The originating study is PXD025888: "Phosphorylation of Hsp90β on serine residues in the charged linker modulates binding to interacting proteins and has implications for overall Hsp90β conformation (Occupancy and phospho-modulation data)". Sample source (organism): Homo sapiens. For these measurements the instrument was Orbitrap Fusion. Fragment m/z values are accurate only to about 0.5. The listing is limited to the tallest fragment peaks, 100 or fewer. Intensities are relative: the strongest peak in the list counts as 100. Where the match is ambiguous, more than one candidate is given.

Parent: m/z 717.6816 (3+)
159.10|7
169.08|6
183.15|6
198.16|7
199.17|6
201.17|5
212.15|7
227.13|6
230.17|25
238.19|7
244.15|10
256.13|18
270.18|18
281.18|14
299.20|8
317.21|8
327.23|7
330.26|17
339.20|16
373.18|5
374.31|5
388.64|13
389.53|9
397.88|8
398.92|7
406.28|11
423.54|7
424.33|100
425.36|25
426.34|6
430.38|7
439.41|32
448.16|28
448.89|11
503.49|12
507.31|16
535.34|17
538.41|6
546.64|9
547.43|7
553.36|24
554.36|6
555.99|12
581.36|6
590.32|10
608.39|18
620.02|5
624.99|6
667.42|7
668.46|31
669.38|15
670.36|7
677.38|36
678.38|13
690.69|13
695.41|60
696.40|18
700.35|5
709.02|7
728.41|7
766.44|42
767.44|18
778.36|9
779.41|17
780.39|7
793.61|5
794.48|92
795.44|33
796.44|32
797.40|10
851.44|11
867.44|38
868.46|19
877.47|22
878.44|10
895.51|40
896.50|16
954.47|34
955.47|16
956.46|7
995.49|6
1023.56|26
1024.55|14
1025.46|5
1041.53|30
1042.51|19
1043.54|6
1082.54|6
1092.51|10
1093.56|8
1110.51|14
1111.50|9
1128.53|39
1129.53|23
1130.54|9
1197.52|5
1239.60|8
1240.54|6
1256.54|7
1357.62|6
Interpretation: R(+10.01)NPETSVTQSSSAQDEPATK(+8.01), 0.99
Molecular formula: C73[13C]12H141N21[15N]6O37 | Monoisotopic mass: 2150.0206 Da | Precursor mass error: +1.1 ppm | From protein: Pre-mRNA-splicing factor CWC22 homolog (CWC22, Q9HCG8) | Observed mass: 2150.023 Da | Order not fixed by the main ion series: R1-N2, P3-E4, T19-K20
Fragment matches:
238.19,y2-H2O
256.13,y2
281.18,b2
327.23,y3
397.88,b7++
406.28,y4-H2O
424.33,y4
425.36,y4 iso1
507.31,b4
535.34,y5-H2O
553.36,y5
554.36,y5 iso1
555.99,b10++ or y11-H2O++
590.32,b5-H2O or b11-H2O++
608.39,b5
667.42,a6
668.46,y6
669.38,y6 iso1
677.38,b6-H2O
695.41,b6
696.40,b6 iso1
766.44,a7
778.36,y7-H2O
779.41,y7-NH3
780.39,y7-NH3 iso1
794.48,b7
795.44,b7 iso1
796.44,y7
797.40,y7 iso1
867.44,y8
868.46,y8 iso1
877.47,b8-H2O
895.51,b8
896.50,b8 iso1
954.47,y9
955.47,y9 iso1
1023.56,b9
1024.55,b9 iso1
1041.53,y10
1042.51,y10 iso1
1110.51,b10
1111.50,b10 iso1
1128.53,y11
1129.53,y11 iso1
1197.52,b11
1239.60,y12-NH3
1240.54,y12-NH3 iso1
1256.54,y12
1357.62,y13